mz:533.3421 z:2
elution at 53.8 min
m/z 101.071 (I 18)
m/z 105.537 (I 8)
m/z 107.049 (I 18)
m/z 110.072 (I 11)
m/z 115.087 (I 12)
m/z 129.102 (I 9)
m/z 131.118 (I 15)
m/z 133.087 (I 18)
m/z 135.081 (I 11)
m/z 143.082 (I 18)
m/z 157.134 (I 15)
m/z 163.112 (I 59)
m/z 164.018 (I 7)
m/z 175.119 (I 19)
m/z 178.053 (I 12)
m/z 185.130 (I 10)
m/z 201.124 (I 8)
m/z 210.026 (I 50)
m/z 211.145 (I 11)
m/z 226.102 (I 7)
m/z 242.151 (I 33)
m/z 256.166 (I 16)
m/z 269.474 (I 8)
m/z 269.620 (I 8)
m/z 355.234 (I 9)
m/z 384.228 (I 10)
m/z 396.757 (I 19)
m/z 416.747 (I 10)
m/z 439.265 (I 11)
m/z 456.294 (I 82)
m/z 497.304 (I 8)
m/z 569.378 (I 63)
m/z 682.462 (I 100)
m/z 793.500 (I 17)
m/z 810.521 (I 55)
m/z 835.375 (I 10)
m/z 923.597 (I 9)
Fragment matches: 175.12 (y1), 456.29 (y4), 569.38 (y5), 682.46 (y6), 810.52 (y7), 923.60 (y8), 143.08 (b2), 256.17 (b3), 384.23 (b4), 497.30 (b5), 439.27 (y4-NH3), 793.50 (y7-NH3), 115.09 (a2), 157.13 (int(AL-CO)), 185.13 (int(AL)), 211.15 (int(LP)), 242.15 (int(LQ)), 355.23 (int(LQL)), 101.07 (imm Q)
First choice: AALQLLPALR, probability 99%
Formula: C49H88N14O12; Theoretical neutral mass: 1064.6706 Da; Error: -0.9 ppm; Intensity explained: 64%; Cleavages seen: 6 of 9; Residues whose order the peaks leave open: P7-L9

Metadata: For digestion, trypsin was used. Mass spectrometer Q Exactive, fragmentation HCD.